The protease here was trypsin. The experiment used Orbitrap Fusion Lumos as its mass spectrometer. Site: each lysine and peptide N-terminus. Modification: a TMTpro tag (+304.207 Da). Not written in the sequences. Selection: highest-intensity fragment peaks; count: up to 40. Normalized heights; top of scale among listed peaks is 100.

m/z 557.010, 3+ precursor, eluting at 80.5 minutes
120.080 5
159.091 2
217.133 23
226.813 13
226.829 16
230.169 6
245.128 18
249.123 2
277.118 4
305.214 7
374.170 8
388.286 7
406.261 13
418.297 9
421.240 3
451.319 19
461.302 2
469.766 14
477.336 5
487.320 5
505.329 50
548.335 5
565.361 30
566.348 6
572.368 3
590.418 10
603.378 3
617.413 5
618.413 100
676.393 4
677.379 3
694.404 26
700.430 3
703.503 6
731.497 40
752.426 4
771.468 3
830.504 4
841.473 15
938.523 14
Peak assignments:
  120.08 immonium F
  217.13 internal-PF-CO
  245.13 internal-PF
  249.12 internal-FE-CO
  277.12 internal-FE
  305.21 intact tag
  374.17 internal-PFE
  406.26 b1+
  421.24 y4++
  451.32 y1+
  469.77 y5++
  477.34 a2+
  487.32 b2-H2O+
  505.33 b2+
  548.34 y2-NH3+
  565.36 y2+
  590.42 a3+
  618.41 b3+
  676.39 y3-H2O+
  677.38 y3-NH3+
  694.40 y3+
  703.50 a4+
  731.50 b4+
  841.47 y4+
  938.52 y5+
Call: TVLIPFENK (99%)
Chemical formula: C66[13C]14H131N13[15N]4O20
Calculated monoisotopic mass: 1668.0107 Da
Share of listed intensity explained: 83%
Bonds covered: 8 of 8
Observed mass: 1668.008 Da
Residues whose order the peaks leave open: none
Probably mixed in: LPGQAFWDK (3+), giving y2+ 566.35, b3+ 572.37, b4+ 700.43, y3+ 752.43, b5+ 771.47